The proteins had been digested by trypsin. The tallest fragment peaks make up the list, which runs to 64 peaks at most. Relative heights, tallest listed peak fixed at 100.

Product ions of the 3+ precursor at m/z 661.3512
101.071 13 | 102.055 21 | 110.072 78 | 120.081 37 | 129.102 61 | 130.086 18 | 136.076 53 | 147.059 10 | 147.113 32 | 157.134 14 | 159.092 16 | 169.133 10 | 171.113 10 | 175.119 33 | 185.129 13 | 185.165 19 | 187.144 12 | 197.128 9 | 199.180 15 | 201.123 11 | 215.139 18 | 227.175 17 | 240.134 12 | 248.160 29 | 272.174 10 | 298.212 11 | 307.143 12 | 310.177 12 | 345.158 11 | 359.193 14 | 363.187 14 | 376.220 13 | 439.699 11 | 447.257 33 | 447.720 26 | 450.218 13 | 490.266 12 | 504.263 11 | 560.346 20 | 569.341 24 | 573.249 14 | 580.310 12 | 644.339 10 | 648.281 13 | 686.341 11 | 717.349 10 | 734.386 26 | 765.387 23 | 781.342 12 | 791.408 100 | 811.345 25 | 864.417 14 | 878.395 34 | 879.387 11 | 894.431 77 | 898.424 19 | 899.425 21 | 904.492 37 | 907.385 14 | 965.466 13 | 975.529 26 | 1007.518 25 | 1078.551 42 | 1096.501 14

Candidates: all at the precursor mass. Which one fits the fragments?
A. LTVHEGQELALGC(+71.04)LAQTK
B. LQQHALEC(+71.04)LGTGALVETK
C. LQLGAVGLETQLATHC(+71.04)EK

Option: A; peptide: LTVHEGQELALGC(+71.04)LAQTK.

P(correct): 90%
Peak labels: {"y1": 147.113, "y2": 248.160, "y3": 376.220, "y4": 447.257, "y5": 560.346, "y6": 734.386, "y7": 791.408, "y8": 904.492, "y9": 975.529, "b2": 215.139, "b5": 580.310, "b7": 765.387, "b8": 894.431, "b8++": 447.720, "b9": 1007.518, "b9++": 504.263, "b10": 1078.551, "y1-H2O": 129.102, "y1-NH3": 130.086, "y3-NH3": 359.193, "b2-H2O": 197.128, "a2": 187.144, "int. LA-CO": 157.134, "int. LG": 171.113, "int. LA": 185.129, "int. TV": 201.123, "int. LAL": 298.212, "int. LGC(+71.04)": 345.158, "Q immonium": 101.071, "E immonium": 102.055, "H immonium": 110.072}